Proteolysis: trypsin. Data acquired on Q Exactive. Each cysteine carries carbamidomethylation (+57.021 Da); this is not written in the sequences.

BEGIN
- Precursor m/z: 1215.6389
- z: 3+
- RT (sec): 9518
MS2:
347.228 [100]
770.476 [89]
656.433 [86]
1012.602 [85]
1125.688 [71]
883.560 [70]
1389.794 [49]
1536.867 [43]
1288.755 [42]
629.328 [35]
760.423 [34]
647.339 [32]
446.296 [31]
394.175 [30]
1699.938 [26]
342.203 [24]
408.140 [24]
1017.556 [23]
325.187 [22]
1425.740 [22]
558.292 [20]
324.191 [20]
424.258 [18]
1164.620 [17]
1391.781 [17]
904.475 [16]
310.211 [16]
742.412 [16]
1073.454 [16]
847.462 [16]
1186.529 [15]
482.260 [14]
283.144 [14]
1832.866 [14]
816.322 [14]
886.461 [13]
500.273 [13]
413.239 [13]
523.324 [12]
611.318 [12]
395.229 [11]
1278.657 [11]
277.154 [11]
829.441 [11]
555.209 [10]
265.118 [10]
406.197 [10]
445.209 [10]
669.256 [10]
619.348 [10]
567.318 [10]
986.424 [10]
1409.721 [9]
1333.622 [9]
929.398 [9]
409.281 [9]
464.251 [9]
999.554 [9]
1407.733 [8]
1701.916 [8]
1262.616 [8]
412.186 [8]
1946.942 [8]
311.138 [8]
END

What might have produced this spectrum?
EVLASFISGLFNFYEDLYFTYLEINPLVVTK (prob. 0.99)

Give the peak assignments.
y3 = 347.228, y4 = 446.296, y6 = 656.433, y7 = 770.476, y8 = 883.560, y9 = 1012.602, y10 = 1125.688, y11 = 1288.755, y12 = 1389.794, y13 = 1536.867, y14 = 1699.938, b3 = 342.203, b4 = 413.239, b5 = 500.273, b6 = 647.339, b7 = 760.423, b8 = 847.462, b9 = 904.475, b10 = 1017.556, b11 = 1164.620, b12 = 1278.657, b13 = 1425.740, b16 = 1832.866, b3-H2O = 324.191, b4-H2O = 395.229, b5-H2O = 482.260, b6-H2O = 629.328, b7-H2O = 742.412, b8-H2O = 829.441, b9-H2O = 886.461, b10-H2O = 999.554, b13-H2O = 1407.733, a6 = 619.348, int TY = 265.118, int LY = 277.154, int FY-CO = 283.144, int PLV = 310.211, int FY = 311.138, int INP = 325.187, int YFT-H2O = 394.175, int YLE = 406.197, int YED = 408.140, int PLVV = 409.281, int YFT = 412.186, int NPLV = 424.258, int FYED = 555.209

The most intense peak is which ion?
The peak at m/z 347.228 comes from y3, that is, the last 3 residues (VTK), charge 1+.

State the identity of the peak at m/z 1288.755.
It is y11 at m/z 1288.755: the last 11 residues (YLEINPLVVTK), charge 1+.

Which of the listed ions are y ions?
y3, y4, y6, y7, y8, y9, y10, y11, y12, y13 and y14.